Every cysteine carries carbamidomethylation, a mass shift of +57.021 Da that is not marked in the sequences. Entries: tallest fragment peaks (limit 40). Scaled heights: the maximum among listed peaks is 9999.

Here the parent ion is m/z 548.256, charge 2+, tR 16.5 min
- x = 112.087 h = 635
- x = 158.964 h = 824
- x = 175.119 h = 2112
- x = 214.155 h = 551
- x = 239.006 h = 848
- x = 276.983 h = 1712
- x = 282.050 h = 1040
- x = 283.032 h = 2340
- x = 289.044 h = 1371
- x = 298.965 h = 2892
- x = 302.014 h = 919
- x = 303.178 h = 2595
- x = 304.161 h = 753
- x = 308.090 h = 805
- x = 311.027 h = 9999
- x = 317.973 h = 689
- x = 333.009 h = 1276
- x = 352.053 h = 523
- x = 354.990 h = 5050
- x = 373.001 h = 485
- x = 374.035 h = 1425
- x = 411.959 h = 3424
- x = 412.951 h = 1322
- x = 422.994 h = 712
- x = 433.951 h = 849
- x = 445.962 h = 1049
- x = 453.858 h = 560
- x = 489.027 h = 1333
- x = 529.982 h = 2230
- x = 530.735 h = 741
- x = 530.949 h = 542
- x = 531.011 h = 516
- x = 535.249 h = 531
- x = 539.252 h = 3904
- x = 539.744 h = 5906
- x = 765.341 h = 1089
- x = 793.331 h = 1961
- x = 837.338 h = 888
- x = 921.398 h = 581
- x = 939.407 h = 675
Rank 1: no reliable match
Measured neutral mass: 1094.497 Da

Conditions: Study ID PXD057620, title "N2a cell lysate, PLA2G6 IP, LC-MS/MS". The sample was prepared from Mus musculus. The sample: strain: N2a; material: cell lysate; treatment: IgG control pull-down; medium: DMEM with 10% fetal bovine serum; extract: co-immunoprecipitation, in-gel trypsin digest. Digested with trypsin. Mass spectrometer Q Exactive, fragmentation HCD.